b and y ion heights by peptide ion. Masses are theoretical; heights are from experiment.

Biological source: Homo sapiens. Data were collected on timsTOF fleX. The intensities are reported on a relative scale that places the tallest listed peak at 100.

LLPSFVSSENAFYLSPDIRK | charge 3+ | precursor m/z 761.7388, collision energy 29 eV
- (324.228,33%) b3
- (411.260,19%) b4
- (416.298,29%) y3
- (531.325,12%) y4
- (558.329,40%) b5
- (569.816,62%) y9²⁺
- (628.378,37%) y5
- (657.397,34%) b6
- (715.410,57%) y6
- (726.878,15%) y12²⁺
- (744.429,27%) b7
- (770.394,40%) y13²⁺
- (813.910,84%) y14²⁺
- (828.494,42%) y7
- (863.444,56%) y15²⁺
- (936.978,27%) y16²⁺
- (980.494,31%) y17²⁺
- (991.557,28%) y8
- (1029.021,100%) y18²⁺
- (1138.625,6%) y9

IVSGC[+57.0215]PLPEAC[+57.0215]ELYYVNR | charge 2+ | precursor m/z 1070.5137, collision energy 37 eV
- (388.230,100%) y3
- (517.244,39%) b5
- (714.357,49%) y5
- (727.381,49%) b7
- (827.441,52%) y6
- (956.484,11%) y7
- (1413.647,49%) y11

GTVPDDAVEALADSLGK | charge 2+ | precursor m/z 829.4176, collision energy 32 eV
- (258.145,40%) b3
- (355.198,38%) b4
- (404.250,10%) y4
- (470.225,64%) b5
- (519.277,43%) y5
- (585.251,26%) b6
- (590.314,100%) y6
- (656.289,56%) b7
- (703.398,64%) y7
- (755.357,41%) b8
- (774.436,35%) y8
- (903.478,45%) y9
- (955.437,25%) b10
- (1002.547,8%) y10
- (1068.521,29%) b11
- (1073.584,36%) y11
- (1303.638,62%) y13
- (1400.690,43%) y14

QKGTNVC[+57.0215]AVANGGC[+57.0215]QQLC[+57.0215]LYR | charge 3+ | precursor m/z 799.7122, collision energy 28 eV
- (338.182,52%) y2
- (451.266,91%) y3
- (479.742,61%) b9²⁺
- (572.282,88%) b11²⁺
- (611.297,33%) y4
- (627.790,41%) y10²⁺
- (628.341,29%) b6
- (684.811,51%) y11²⁺
- (709.319,43%) b14²⁺
- (720.330,57%) y12²⁺
- (724.381,43%) y5
- (769.864,64%) y13²⁺
- (788.372,9%) b7
- (837.378,33%) b16²⁺
- (852.440,21%) y6
- (859.409,57%) b8
- (885.398,26%) y15²⁺
- (958.477,46%) b9
- (973.935,34%) b18²⁺
- (980.498,36%) y7
- (1029.515,51%) b10
- (1070.988,100%) y19²⁺
- (1112.009,48%) b20²⁺
- (1254.572,43%) y10
- (1257.600,9%) b13
- (1368.615,47%) y11

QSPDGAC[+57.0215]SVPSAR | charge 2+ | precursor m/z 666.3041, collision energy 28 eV
- (246.156,84%) y2
- (430.241,56%) y4
- (485.199,100%) b5
- (556.236,34%) b6
- (616.341,10%) y6
- (716.267,42%) b7
- (776.372,87%) y7
- (847.409,36%) y8
- (902.367,57%) b9
- (904.431,59%) y9
- (1019.457,42%) y10
- (1116.510,53%) y11

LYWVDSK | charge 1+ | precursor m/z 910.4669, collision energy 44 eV
- (349.172,100%) y3
- (448.240,20%) y4
- (463.234,56%) b3
- (634.320,34%) y5
- (677.329,31%) b5